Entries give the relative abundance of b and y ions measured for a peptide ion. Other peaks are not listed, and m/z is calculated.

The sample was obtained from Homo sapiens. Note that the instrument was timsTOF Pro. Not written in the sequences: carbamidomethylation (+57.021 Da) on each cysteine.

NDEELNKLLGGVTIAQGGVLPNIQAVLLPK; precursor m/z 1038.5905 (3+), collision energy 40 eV
244.166:75 [y2];
357.250:79 [y3];
470.334:70 [y4];
488.162:32 [b4];
498.316:22 [y9^2];
546.842:47 [y10^2];
563.791:53 [b10^2];
569.402:39 [y5];
592.301:34 [b11^2];
601.246:40 [b5];
603.384:48 [y11^2];
640.439:21 [y6];
641.836:35 [b12^2];
652.919:57 [y12^2];
681.429:18 [y13^2];
692.359:50 [b13^2];
709.940:33 [y14^2];
715.289:31 [b6];
748.901:100 [b14^2];
768.498:32 [y7];
773.969:30 [y15^2];
784.420:45 [b15^2];
809.488:43 [y16^2];
843.384:4 [b7];
848.449:44 [b16^2];
866.030:47 [y17^2];
876.960:59 [b17^2];
881.582:10 [y8];
905.471:48 [b18^2];
916.554:34 [y18^2];
955.005:73 [b19^2];
956.468:28 [b8];
994.599:10 [y20^2];
995.625:33 [y9];
1011.547:87 [b20^2];
1023.109:51 [y21^2];
1069.552:57 [b9];
1079.651:37 [y22^2];
1092.678:72 [y10];
1126.574:23 [b10];
1136.194:30 [y23^2];
1173.637:88 [b23^2];
1183.595:29 [b11];
1205.762:58 [y11];
1257.263:13 [y25^2];
1273.185:24 [b25^2];
1282.664:12 [b12];
1304.830:19 [y12];
1322.719:32 [b26^2];
1361.851:34 [y13];
1379.261:21 [b27^2];
1418.873:20 [y14];
1435.803:40 [b28^2];
1496.796:21 [b14];
1546.932:25 [y15];
1567.833:31 [b15]

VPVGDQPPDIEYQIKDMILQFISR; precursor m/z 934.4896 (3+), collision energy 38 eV
197.128:28 [b2];
262.151:40 [y2];
296.197:84 [b3];
353.218:55 [b4];
375.235:40 [y3];
468.245:72 [b5];
522.303:39 [y4];
596.304:97 [b6];
625.850:100 [y10^2];
650.362:96 [y5];
763.446:45 [y6];
827.953:64 [y13^2];
876.530:82 [y7];
897.949:76 [b16^2];
905.436:31 [b9];
949.016:39 [y15^2];
963.469:27 [b17^2];
1007.571:94 [y8];
1018.520:46 [b10];
1103.583:64 [y18^2];
1122.598:27 [y9];
1140.583:82 [b20^2];
1147.563:20 [b11];
1167.612:48 [y19^2];
1225.125:55 [y20^2];
1250.693:55 [y10];
1253.636:58 [y21^2];
1303.170:56 [y22^2];
1310.626:36 [b12];
1351.697:47 [y23^2];
1363.777:42 [y11]

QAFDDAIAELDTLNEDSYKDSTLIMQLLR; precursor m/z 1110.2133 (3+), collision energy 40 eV
401.287:44 [y3];
529.346:100 [y4];
577.225:51 [b5];
648.262:42 [b6];
659.382:92 [y11^2];
660.386:59 [y5];
761.346:72 [b7];
773.470:37 [y6];
784.429:94 [y13^2];
832.384:83 [b8];
906.464:55 [y15^2];
961.426:46 [b9];
963.485:53 [y16^2];
987.602:42 [y8];
1070.551:78 [y18^2];
1074.510:17 [b10];
1128.065:48 [y19^2];
1189.537:43 [b11];
1284.647:41 [y22^2];
1341.189:56 [y23^2];
1376.707:53 [y24^2];
1434.221:43 [y25^2];
1480.819:36 [y12]

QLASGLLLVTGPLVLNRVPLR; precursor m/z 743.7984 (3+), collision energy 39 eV
313.187:67 [b3];
570.325:14 [b6];
588.882:31 [y10^2];
617.393:47 [y11^2];
667.917:37 [y12^2];
683.409:12 [b7];
717.451:59 [y13^2];
773.993:48 [y14^2];
796.493:22 [b8];
830.535:100 [y15^2];
867.552:32 [y7];
959.104:44 [y18^2];
994.623:68 [y19^2];
996.609:45 [b10];
1051.165:37 [y20^2]

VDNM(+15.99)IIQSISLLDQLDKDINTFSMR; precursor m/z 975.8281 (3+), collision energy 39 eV
329.146:100 [b3];
476.181:64 [b4];
589.265:69 [b5];
641.308:35 [y5];
702.349:52 [b6];
734.367:74 [y12^2];
830.408:48 [b7];
868.435:52 [y7];
948.480:98 [y16^2];
972.011:8 [b17^2];
983.461:54 [y8];
1005.022:52 [y17^2];
1030.524:9 [b9];
1048.538:71 [y18^2];
1169.110:51 [y20^2];
1225.652:19 [y21^2];
1339.667:39 [y11]